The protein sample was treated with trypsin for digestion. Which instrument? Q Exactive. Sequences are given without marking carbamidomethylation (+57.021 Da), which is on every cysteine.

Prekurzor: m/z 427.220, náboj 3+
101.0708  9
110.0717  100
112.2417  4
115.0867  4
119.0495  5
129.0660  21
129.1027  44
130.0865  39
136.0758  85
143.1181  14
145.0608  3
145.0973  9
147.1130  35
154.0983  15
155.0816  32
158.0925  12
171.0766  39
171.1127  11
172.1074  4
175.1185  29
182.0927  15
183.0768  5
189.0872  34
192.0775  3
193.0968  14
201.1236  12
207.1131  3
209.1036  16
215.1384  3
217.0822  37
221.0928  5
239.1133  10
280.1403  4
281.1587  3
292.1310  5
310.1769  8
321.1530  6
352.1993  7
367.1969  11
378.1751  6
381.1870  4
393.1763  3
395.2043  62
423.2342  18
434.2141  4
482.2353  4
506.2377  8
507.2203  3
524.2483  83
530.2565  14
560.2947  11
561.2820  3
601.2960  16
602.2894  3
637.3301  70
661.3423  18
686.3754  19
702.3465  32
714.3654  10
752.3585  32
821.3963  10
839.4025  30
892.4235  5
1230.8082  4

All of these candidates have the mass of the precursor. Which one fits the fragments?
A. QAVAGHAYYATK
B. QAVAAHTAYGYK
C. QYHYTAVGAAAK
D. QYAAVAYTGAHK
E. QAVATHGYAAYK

B

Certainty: 99%
Fragment annotation: 147.1130 = y1, 310.1769 = y2, 367.1969 = y3, 530.2565 = y4, 601.2960 = y5, 702.3465 = y6, 839.4025 = y7, 129.1027 = y1-H2O, 130.0865 = y1-NH3, 821.3963 = y7-H2O, 892.4235 = y8-H2O, 482.2353 = y9-H2O(2+), 182.0927 = b2-H2O, 183.0768 = b2-NH3, 281.1587 = b3-H2O, 352.1993 = b4-H2O, 423.2342 = b5-H2O, 560.2947 = b6-H2O, 561.2820 = b6-NH3, 661.3423 = b7-H2O, 101.0708 = a1, 172.1074 = a2, 143.1181 = internal AV-CO, 171.1127 = internal AV, 193.0968 = internal YG-CO, 209.1036 = internal AH, 221.0928 = internal YG, 239.1133 = internal HT, 280.1403 = internal AAH, 292.1310 = internal AYG, 381.1870 = internal AAHT, 393.1763 = internal TAYG, 110.0717 = Imm-H, 136.0758 = Imm-Y
Likely co-fragmented peptide: TDLEGYR (2+, m/z 427.21): 175.1185 = y1, 217.0822 = b2, 395.2043 = y3, 524.2483 = y4, 637.3301 = y5, 752.3585 = y6